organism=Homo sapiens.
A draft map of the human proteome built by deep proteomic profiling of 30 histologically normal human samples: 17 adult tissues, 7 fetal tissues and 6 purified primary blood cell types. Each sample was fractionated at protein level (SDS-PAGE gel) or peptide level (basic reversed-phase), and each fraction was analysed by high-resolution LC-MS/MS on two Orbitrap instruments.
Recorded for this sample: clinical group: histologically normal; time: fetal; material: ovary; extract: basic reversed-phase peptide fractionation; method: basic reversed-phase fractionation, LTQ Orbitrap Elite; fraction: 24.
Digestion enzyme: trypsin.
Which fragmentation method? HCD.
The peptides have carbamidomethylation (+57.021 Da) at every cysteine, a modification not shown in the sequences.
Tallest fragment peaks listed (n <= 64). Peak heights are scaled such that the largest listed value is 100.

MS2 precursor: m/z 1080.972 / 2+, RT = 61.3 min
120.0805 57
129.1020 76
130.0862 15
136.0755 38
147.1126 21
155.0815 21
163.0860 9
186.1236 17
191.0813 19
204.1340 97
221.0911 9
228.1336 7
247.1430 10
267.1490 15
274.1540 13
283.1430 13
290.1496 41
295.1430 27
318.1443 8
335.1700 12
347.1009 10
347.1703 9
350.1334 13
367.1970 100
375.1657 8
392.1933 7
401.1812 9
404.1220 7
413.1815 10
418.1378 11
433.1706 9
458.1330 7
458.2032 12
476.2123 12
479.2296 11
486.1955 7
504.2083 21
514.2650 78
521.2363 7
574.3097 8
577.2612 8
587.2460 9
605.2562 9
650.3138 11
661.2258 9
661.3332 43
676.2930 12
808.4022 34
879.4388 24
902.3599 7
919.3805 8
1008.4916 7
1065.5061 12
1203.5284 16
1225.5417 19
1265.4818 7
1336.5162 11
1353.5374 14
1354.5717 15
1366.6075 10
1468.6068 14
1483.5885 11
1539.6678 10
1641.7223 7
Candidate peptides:
- [Carbamyl]-KYGETANECGEAFFFYGK 0.99
Mods: carbamylation on the N-terminus
Molecular formula: C98H133N23O31S
Backbone bonds with an ion: 16 of 17
Protein match: Nuclear autoantigenic sperm protein (NASP, P49321)
Residues: 76-93
Precursor neutral mass: 2159.929 Da
Order not shown by the fragments: K1-Y2
Marked peaks: y3 = 367.1970, y2 = 204.1340, y4 = 514.2650, y1-H2O = 129.1020, imm. F = 120.0805, y5 = 661.3332, imm. Y = 136.0755, y6 = 808.4022, int(FF) = 295.1430, y7 = 879.4388, b4-NH3 = 504.2083, y1 = 147.1126, y10 = 1225.5417, y2-H2O = 186.1236, y11 = 1354.5717, y1-NH3 = 130.0862, int(FF-CO) = 267.1490, y12 = 1468.6068, b12 = 1353.5374, int(YGE) = 350.1334, y9 = 1065.5061, int(FFY) = 458.2032, b2 = 335.1700, b6-NH3 = 676.2930, b13-NH3 = 1483.5885, b12-NH3 = 1336.5162, int(CGEA) = 418.1378, int(ECG) = 347.1009, y13 = 1539.6678, b5-NH3 = 605.2562, int(YG) = 221.0911, b2-NH3 = 318.1443, b8-NH3 = 919.3805, b3-NH3 = 375.1657, y8 = 1008.4916, b4 = 521.2363, int(NEC) = 404.1220, b11-NH3 = 1265.4818, b3 = 392.1933